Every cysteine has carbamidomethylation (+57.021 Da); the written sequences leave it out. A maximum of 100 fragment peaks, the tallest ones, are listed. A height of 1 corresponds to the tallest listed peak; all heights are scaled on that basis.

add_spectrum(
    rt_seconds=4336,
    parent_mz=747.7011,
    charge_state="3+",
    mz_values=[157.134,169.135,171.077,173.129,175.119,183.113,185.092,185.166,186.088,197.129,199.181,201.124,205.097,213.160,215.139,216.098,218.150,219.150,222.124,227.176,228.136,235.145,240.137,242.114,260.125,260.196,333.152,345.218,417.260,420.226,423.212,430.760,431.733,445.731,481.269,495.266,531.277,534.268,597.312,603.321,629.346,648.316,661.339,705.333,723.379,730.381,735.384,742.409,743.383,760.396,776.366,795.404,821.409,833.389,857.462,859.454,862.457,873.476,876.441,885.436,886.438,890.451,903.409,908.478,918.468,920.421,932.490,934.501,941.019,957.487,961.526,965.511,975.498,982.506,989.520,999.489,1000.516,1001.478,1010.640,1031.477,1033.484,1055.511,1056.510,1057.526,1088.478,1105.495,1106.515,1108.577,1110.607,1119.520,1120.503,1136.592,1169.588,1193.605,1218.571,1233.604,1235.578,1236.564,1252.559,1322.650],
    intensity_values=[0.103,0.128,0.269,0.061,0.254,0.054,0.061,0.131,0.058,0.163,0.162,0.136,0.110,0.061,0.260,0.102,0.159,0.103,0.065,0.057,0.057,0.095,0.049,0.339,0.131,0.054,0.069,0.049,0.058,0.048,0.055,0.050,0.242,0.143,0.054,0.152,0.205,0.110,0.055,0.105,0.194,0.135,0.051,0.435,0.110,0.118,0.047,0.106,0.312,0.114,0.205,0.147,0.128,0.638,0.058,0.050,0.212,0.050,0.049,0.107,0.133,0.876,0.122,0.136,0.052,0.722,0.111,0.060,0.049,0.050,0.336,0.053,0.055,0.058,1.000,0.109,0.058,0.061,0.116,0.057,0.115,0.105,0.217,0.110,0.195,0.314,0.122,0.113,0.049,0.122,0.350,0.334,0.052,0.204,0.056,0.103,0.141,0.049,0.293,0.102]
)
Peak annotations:
218.150,y(2) +AK
420.226,y(3) +W(ox)
534.268,y(4) +N
648.316,y(5) +N
705.333,y(6) +G
776.366,y(7) +A
833.389,y(8) +G
920.421,y(9) +S
1105.495,y(11) +GQ
1252.559,y(12) +F
417.260,b(3) +LFR
629.346,b(5) +PD
743.383,b(6) +N
890.451,b(7) +F
445.731,b(7)^2
989.520,b(8) +V
495.266,b(8)^2
1136.592,b(9) +F
1193.605,b(10) +G
597.312,b(10)^2
661.339,b(11)^2 +Q
201.124,y(2)-NH3
903.409,y(9)-NH3
1088.478,y(11)-NH3
1055.511,y(19)-H2O^2
862.457,a(7)
961.526,a(8)
186.088,internal GQ
205.097,internal FG
216.098,internal QS
Top candidate: LFRPDNFVFGQSGAGNNW(ox)AK
ID confidence: possible, 45%
Not ruled out: IFRPDNFVFGQSGAGNNW(ox)AK [possible, 45%]

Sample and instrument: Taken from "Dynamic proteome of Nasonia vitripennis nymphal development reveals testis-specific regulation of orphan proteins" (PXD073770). Biological source: Nasonia vitripennis. Proteins were digested with trypsin. Instrument = Q Exactive HF.